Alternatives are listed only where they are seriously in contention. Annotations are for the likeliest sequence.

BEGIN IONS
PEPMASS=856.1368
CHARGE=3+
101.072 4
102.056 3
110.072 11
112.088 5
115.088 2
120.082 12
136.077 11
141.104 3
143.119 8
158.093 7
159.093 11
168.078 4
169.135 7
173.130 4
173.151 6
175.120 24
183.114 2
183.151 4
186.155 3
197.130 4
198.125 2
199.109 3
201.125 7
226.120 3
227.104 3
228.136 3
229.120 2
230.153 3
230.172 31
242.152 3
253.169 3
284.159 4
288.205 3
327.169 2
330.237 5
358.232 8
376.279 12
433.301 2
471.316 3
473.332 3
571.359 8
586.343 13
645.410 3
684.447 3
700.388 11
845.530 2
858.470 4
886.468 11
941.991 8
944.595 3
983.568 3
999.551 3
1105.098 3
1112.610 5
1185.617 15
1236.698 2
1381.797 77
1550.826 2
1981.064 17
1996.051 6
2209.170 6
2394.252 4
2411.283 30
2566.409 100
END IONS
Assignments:
175.12 → y1
288.21 → y2
571.36 → y5
684.45 → y6
983.57 → y9
1112.61 → y10
1381.80 → y12
1981.06 → y17
2209.17 → y19
1105.10 → y19^2
358.23 → b1
471.32 → b2
586.34 → b3
700.39 → b4
886.47 → b5
999.55 → b6
1185.62 → b8
941.99 → b14^2
1996.05 → b15
158.09 → y1-NH3
1550.83 → y14-NH3
330.24 → a1
858.47 → a5
2566.41 → prec
169.14 → internal PV-CO
173.13 → internal SL-CO
183.11 → internal SL-H2O
197.13 → internal PV
201.13 → internal SL
228.14 → internal NL
229.12 → internal LD
101.07 → Q immonium
102.06 → E immonium
112.09 → R-NH3 immonium
159.09 → W immonium
230.17 → intact tag
Best candidate: (+229.16)-QLDNWIADLRENANLPVSLR, almost certain, 99%
Modified residues: a TMT 6/10/11-plex tag on the N-terminus | Molecular formula: C110[13C]4H185N32[15N]O34 | Precursor error: +0.8 ppm | Matched intensity: 74% | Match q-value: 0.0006 | Protein: Class I SAM-dependent methyltransferase (H16_A2803, Q0K7Y9) | Taxon: Cupriavidus necator | Observed mass: 2565.389 Da | Order not fixed by the main ion series: A7-D8, L9-R10, N12-N14, P16-S18

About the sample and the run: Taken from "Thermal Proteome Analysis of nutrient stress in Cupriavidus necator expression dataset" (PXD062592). Species: Cupriavidus necator H16. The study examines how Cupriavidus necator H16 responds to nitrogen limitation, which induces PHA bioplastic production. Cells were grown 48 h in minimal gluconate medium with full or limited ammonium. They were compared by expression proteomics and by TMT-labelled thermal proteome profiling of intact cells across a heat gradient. Peptides were generated by digestion with trypsin. Spectra were acquired on Q Exactive. The peak lists were processed by MaxQuant, which moves fragments of known charge to their 1+ m/z.